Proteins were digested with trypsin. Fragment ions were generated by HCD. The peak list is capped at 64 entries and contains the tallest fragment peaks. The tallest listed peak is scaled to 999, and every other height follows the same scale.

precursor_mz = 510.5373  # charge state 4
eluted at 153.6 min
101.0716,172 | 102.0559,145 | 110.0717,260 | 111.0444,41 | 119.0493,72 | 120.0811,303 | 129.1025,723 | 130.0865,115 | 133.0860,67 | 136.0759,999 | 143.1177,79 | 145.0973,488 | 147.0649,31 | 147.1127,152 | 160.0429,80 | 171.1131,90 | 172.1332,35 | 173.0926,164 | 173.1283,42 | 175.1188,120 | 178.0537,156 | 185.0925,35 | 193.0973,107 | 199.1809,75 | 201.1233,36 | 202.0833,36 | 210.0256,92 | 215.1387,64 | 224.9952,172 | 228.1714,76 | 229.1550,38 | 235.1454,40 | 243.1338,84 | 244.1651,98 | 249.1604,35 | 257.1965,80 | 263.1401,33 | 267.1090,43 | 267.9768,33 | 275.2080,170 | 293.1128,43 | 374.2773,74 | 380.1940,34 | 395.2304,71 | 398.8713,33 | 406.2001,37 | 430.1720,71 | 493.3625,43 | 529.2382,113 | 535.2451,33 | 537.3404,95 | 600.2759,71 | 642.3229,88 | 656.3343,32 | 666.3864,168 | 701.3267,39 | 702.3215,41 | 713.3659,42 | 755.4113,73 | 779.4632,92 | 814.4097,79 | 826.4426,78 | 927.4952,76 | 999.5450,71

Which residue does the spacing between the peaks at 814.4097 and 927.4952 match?
Spacing 113.0855 -> leucine or isoleucine (L/I), residue mass 113.0841.

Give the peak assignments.
Imm-E at 102.06; Imm-H at 110.07; y1-H2O at 129.10; y1-NH3 at 130.09; Imm-Y at 136.08; AV-CO internal at 143.12; a2 at 145.10; y1 at 147.11; AV internal at 171.11; b2 at 173.09; EI-CO internal at 215.14; VK internal at 228.17; VY-CO internal at 235.15; EI internal at 243.13; a3 at 244.17; y2-H2O at 257.20; VY internal at 263.14; HE internal at 267.11; y2 at 275.21; EY internal at 293.11; y3 at 374.28; HEI internal at 380.19; YLE internal at 406.20; YHE internal at 430.17; VYHE internal at 529.24; y4 at 537.34; y5 at 666.39; b6 at 701.33; y6 at 779.46; b7 at 814.41; b8 at 927.50; y8 at 999.55

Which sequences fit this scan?
TAVYHEILIGYLEYVKK (99%)

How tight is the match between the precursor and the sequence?
The calculated m/z is 510.5358, so the error is +3.0 ppm.